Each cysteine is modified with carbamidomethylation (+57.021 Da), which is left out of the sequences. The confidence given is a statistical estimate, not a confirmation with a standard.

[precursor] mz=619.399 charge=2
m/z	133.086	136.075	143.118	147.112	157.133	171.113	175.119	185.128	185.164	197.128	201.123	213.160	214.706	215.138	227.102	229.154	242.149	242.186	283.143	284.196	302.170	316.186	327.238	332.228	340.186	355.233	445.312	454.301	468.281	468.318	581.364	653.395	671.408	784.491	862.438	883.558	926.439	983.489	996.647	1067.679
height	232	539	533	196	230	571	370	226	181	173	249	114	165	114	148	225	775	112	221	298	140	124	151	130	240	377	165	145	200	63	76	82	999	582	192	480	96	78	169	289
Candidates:
1) AVALVLPELKGK [near certain]
Chemical formula: C58H104N14O15
Matched intensity: 71%
Cleavages seen: 8 of 11
Identified fragments: 671.408 y6; 242.149 b3; 784.491 y7; 171.113 b2; 143.118 a2; 883.558 y8; 355.233 b4; 284.196 VAL internal; 1067.679 y10; 340.186 LPE internal; 157.133 AL-28 internal; 185.128 AL internal; 468.281 PELK internal; 147.112 y1; 185.164 LV-28 internal; 996.647 y9; 445.312 y4; 327.238 a4; 227.102 PE internal; 454.301 b5; 332.228 y3; 213.160 LV internal; 242.186 LK internal; 653.395 y6-18

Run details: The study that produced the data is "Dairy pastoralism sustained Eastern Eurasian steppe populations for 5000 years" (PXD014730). The sample was digested using trypsin. The mass spectrometer was Q Exactive.